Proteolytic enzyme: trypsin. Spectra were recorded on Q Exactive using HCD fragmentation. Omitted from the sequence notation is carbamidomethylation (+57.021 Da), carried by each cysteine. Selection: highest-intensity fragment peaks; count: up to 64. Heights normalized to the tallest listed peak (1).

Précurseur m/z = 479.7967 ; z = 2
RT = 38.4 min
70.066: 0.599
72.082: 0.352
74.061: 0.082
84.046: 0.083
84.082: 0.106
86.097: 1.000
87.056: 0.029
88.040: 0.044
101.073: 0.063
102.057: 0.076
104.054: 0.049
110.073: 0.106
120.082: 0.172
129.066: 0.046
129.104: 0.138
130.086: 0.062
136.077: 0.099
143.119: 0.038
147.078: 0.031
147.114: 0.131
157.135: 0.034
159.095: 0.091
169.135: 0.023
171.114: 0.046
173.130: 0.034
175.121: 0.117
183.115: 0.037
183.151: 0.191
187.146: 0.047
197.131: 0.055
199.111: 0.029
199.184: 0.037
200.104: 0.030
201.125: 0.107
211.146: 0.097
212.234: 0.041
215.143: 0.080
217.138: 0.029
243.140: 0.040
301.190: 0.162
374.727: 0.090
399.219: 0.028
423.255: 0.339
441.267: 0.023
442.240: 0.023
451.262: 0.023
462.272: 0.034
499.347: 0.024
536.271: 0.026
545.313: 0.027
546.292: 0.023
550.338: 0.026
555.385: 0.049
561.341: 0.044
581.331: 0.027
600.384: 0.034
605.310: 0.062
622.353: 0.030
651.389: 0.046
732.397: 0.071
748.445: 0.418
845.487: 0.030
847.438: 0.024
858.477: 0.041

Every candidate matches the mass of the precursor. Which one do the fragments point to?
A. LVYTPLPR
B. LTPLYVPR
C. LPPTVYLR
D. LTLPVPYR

The answer is C. Matching b and y ions: 3 for A, 4 for B, 9 for C and 4 for D.

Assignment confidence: very high
Assignments: 70.066: imm. P | 72.082: imm. V | 74.061: imm. T | 86.097: imm. L/I | 136.077: imm. Y | 171.114: int. PT-CO | 173.130: int. TV-CO | 175.121: y1 | 183.115: int. TV-H2O | 183.151: a2 | 199.111: int. PT | 201.125: int. TV | 211.146: b2 | 374.727: y6 2+ | 423.255: y7 2+ | 451.262: y3 | 550.338: y4 | 651.389: y5 | 748.445: y6 | 845.487: y7